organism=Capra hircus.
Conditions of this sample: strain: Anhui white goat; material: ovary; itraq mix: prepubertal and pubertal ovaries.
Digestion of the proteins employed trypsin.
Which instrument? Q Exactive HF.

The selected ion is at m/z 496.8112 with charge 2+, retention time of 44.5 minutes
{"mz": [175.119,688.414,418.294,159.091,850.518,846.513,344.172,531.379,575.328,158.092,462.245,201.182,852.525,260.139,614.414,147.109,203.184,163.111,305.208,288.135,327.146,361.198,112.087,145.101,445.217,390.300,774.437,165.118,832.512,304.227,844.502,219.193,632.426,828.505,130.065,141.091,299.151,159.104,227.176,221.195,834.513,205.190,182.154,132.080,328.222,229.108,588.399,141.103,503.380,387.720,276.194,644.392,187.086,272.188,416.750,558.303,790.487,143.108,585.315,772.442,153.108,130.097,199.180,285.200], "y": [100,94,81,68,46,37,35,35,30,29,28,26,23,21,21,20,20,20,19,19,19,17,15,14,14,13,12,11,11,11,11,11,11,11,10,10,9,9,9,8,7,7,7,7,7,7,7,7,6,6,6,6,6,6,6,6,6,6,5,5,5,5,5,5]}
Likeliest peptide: [iTRAQ8plex]-IIGMAAI
Chance of being right: 45%
Also possible: [iTRAQ8plex]-LLGMAAL, probability 45%; none of these, probability 10%
The I/L forms fit the peaks equally well.
Identified fragments, taking the likeliest candidate:
  418.294 b1
  531.379 b2
  575.328 y6
  462.245 y5
  390.300 a1
  588.399 b3
  503.380 a2
  790.487 b5